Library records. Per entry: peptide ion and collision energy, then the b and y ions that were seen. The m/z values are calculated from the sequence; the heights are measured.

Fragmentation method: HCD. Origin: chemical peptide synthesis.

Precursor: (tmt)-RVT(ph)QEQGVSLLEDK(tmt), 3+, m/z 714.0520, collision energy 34
193.639, Intensität 50 b1^2+
243.174, Intensität 30 b2^2+
333.681, Intensität 30 b3^2+
367.218, Intensität 30 y4^2+
376.276, Intensität 999 y1
386.271, Intensität 70 b1
397.710, Intensität 30 b4^2+
462.231, Intensität 210 b5^2+
485.340, Intensität 20 b2
491.303, Intensität 529 y2
526.260, Intensität 220 b6^2+
554.771, Intensität 330 b7^2+
604.305, Intensität 250 b8^2+
620.345, Intensität 969 y3
647.821, Intensität 160 b9^2+
704.363, Intensität 90 b10^2+
733.429, Intensität 659 y4
846.513, Intensität 170 y5
933.545, Intensität 430 y6
1089.635, Intensität 140 y8
1108.535, Intensität 30 b7
1217.694, Intensität 50 y9

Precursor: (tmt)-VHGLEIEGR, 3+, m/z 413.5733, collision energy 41
175.119, Intensität 180 y1
232.140, Intensität 430 y2
233.652, Intensität 999 b2^2+
262.163, Intensität 240 b3^2+
318.705, Intensität 20 b4^2+
329.239, Intensität 859 b1
361.183, Intensität 220 y3
383.226, Intensität 30 b5^2+
466.298, Intensität 180 b2
474.267, Intensität 210 y4
523.319, Intensität 360 b3
603.310, Intensität 200 y5
636.403, Intensität 30 b4
716.394, Intensität 30 y6
765.446, Intensität 10 b5
773.415, Intensität 50 y7

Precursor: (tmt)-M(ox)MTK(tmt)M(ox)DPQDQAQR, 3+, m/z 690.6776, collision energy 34
175.119, Intensität 133 y1
502.273, Intensität 466 y4
614.811, Intensität 932 b6^2+
663.337, Intensität 133 b7^2+
784.880, Intensität 133 b9^2+
842.411, Intensität 999 y7
957.438, Intensität 67 y8